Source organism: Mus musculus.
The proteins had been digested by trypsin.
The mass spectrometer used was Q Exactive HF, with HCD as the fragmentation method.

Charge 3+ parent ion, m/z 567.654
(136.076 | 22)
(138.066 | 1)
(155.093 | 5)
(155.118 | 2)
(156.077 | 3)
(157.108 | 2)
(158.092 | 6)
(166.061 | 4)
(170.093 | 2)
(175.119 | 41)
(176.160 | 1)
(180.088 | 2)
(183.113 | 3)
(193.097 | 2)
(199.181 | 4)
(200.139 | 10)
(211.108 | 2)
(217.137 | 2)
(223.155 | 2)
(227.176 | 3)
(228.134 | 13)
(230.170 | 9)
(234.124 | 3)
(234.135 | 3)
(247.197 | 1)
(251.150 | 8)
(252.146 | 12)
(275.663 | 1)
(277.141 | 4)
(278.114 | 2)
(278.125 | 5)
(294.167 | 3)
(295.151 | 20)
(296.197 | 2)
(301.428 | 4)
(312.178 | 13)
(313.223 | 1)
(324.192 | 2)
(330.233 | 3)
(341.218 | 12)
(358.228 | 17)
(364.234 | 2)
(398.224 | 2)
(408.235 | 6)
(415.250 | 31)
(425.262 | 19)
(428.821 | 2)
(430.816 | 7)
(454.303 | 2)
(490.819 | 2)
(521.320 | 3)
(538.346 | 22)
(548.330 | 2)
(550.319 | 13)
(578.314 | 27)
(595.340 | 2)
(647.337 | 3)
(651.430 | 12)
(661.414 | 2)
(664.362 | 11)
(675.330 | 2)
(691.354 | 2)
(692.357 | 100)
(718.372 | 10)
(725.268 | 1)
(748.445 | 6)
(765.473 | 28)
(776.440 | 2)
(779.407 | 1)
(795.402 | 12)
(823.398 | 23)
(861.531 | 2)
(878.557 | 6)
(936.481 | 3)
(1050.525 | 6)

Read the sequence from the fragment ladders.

The neutral mass calculated from the precursor m/z 567.654 and charge 3+ is 1699.940 Da.

Reading from the C-terminal end, the y series starts at water plus a proton (19.018):
y1 175.119: +156.101 = R
y2 312.178: +137.059 = H
y3 425.262: +113.084 = L/I
y4 538.346: +113.084 = L/I
y5 651.430: +113.084 = L/I
y6 765.473: +114.043 = N
y7 878.557: +113.084 = L/I
End of the y ladder to MH+: 822.39 = a gap, not read here

b ladder (N-terminus first), start = proton (1.007):
b1 358.228: +357.221 = Q with the terminal +229.16
b2 415.250: +57.022 = G
b3 578.314: +163.064 = Y
b4 692.357: +114.043 = N
b5 823.398: +131.041 = M
b6 936.481: +113.083 = L/I
b7 1050.525: +114.044 = N

With a calculated mass of 1699.939 Da, [TMT6plex]-QGYNMLNLLIHR is the matched peptide. These steps cannot tell L from I.

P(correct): 99%
Fragment annotation:
ion	m/z
y1	175.12
y2	312.18
y3	425.26
y4	538.35
y5	651.43
y6	765.47
y7	878.56
b1	358.23
b2	415.25
b3	578.31
b4	692.36
b5	823.40
b6	936.48
b7	1050.53
y1-H2O	157.11
y1-NH3	158.09
y2-H2O	294.17
y2-NH3	295.15
y3-NH3	408.24
y4-NH3	521.32
y6-NH3	748.45
y7-NH3	861.53
b2-NH3	398.22
b4-NH3	675.33
a1	330.23
a3	550.32
a4	664.36
a5	795.40
internal-LL-CO	199.18
internal-LN-CO	200.14
internal-IH-CO	223.16
internal-LL	227.18
internal-LN	228.13
internal-IH	251.15
internal-YN	278.11
internal-LNL	341.22
internal-LIH	364.23
internal-LNLL	454.30
imm(Y)	136.08
whole tag	230.17